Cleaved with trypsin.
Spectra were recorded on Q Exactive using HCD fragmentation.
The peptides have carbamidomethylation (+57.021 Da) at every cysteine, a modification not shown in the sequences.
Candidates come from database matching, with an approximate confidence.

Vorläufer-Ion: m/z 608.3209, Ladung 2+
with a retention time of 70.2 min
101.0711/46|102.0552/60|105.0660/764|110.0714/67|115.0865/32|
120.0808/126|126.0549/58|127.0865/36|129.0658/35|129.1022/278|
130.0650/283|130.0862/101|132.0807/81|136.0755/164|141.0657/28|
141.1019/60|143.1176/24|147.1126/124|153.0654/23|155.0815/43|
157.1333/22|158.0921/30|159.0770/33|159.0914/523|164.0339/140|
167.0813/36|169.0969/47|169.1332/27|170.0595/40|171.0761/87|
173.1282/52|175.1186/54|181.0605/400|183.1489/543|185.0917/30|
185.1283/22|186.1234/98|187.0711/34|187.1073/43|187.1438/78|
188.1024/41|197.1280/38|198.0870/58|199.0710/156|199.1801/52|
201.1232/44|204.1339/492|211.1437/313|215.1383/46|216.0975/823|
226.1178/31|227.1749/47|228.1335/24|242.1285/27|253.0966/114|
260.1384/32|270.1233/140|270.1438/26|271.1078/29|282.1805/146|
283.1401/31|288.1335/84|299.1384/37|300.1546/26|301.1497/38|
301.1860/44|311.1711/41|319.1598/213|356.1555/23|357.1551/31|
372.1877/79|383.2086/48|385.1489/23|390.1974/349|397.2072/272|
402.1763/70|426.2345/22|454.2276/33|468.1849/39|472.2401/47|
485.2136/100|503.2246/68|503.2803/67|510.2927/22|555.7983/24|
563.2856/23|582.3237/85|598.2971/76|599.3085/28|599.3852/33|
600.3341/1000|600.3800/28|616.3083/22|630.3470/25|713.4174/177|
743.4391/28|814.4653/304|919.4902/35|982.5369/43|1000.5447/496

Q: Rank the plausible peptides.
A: SQWTIPIADGK (0.99)

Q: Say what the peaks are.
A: 600.3341 y6, 216.0975 b2, 183.1489 int IP-CO, 159.0914 immonium W, 1000.5447 y9, 204.1339 y2, 390.1974 y4, 211.1437 int IP, 814.4653 y8, 129.1022 y1-H2O, 397.2072 int PIAD, 319.1598 y3, 713.4174 y7, 199.0710 b2-NH3, 282.1805 int PIA, 270.1233 int WT-H2O, 147.1126 y1, 130.0862 y1-NH3, 485.2136 b4-H2O, 186.1234 y2-H2O, 582.3237 y6-H2O, 288.1335 int WT, 372.1877 y4-H2O, 187.1438 int TI-CO, 598.2971 b5-H2O, 402.1763 b3, 503.2246 b4, 503.2803 y5, 198.0870 b2-H2O, 215.1383 int TI, 101.0711 immonium Q, 187.1073 y2-NH3, 982.5369 y9-H2O, 188.1024 a2, 197.1280 int TI-H2O, 301.1497 y3-H2O, 187.0711 int AD, 454.2276 int PIADG, 159.0770 int AD-CO, 260.1384 int WT-CO, 300.1546 int IAD, 555.7983 y10-H2O 2+, 385.1489 b3-NH3, 157.1333 int IA-CO, 616.3083 b5, 185.1283 int IA